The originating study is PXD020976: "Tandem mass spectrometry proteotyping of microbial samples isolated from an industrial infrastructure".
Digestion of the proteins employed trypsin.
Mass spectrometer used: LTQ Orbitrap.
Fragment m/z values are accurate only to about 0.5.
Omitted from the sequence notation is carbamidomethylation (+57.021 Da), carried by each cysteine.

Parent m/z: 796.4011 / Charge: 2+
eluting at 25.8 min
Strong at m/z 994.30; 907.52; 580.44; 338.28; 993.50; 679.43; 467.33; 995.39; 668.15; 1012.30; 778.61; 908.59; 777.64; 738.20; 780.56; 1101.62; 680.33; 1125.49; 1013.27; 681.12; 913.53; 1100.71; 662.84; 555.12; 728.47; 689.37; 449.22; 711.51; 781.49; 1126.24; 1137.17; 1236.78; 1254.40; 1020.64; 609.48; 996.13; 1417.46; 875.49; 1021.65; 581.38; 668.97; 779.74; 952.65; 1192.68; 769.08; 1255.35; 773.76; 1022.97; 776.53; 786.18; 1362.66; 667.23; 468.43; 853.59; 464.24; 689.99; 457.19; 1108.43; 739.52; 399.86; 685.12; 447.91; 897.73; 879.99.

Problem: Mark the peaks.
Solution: y2 +YR = 338.28 | y3 +E = 467.33 | y4 +L = 580.44 | y5 +V = 679.43 | y7 +LD = 907.52 | y8 +I = 1020.64 | y10 +GD = 1192.68 | b5 = 457.19 | b9 = 913.53 | y3 iso1 = 468.43 | y4 iso1 = 581.38 | y5 iso1 = 680.33 | y7 iso1 = 908.59

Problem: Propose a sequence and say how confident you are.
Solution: {"VDANGDILDVLEYR": "99%"}

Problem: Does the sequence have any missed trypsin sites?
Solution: Missed cleavages: none.

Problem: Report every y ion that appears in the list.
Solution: y2, y3, y4, y5, y7, y8 and y10.

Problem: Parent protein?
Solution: sphingolipid C(9)-methyltransferase (LEL_00248, A0A168JPK0, Akanthomyces lecanii), residues 154 to 167.